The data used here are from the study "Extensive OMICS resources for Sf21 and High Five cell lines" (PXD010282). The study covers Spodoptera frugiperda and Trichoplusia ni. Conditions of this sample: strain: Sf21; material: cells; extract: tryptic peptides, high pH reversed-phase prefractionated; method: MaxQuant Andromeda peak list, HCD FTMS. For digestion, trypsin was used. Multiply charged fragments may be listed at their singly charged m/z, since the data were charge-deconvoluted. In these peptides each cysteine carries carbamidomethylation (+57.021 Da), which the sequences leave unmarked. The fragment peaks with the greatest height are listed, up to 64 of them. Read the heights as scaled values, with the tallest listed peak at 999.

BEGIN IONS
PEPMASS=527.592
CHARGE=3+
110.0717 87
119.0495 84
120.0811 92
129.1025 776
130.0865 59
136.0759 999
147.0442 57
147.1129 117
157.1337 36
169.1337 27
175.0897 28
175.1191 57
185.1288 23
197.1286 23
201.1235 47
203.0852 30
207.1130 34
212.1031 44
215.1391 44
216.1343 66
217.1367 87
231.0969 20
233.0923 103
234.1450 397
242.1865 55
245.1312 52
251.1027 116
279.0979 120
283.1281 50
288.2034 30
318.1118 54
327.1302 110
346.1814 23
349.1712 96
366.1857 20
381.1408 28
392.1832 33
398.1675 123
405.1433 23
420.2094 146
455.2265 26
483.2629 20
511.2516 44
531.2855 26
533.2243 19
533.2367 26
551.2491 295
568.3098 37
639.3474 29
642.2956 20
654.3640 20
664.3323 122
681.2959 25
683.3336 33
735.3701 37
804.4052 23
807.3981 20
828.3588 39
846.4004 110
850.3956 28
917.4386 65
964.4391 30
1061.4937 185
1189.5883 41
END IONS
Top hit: YDLKPNDAIMADSK [confident]
PTMs: none
Molecular formula: C68H109N17O24S
Calculated mass: 1579.7552 Da
Bond coverage: 12 of 13
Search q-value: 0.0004
Residues the ladder does not order: Y1-D2
Assigned peaks: 129.1025 [y1-H2O]; 130.0865 [y1-NH3]; 136.0759 [Imm-Y]; 147.1129 [y1]; 157.1337 [int. AI-CO]; 175.0897 [y3^2]; 185.1288 [int. AI]; 203.0852 [int. MA]; 212.1031 [int. PN]; 216.1343 [y2-H2O]; 217.1367 [int. IM-CO]; 234.1450 [y2]; 242.1865 [int. LK]; 245.1312 [int. IM]; 251.1027 [a2]; 279.0979 [b2]; 318.1118 [int. MAD]; 327.1302 [int. PND]; 349.1712 [y3]; 366.1857 [b6^2]; 392.1832 [b3]; 398.1675 [int. PNDA]; 405.1433 [int. MADS]; 420.2094 [y4]; 455.2265 [int. KPND]; 511.2516 [int. PNDAI]; 533.2367 [y5-H2O]; 551.2491 [y5]; 642.2956 [int. PNDAIM]; 664.3323 [y6]; 735.3701 [y7]; 846.4004 [b7]; 850.3956 [y8]; 917.4386 [b8]; 964.4391 [y9]; 1061.4937 [y10]; 1189.5883 [y11]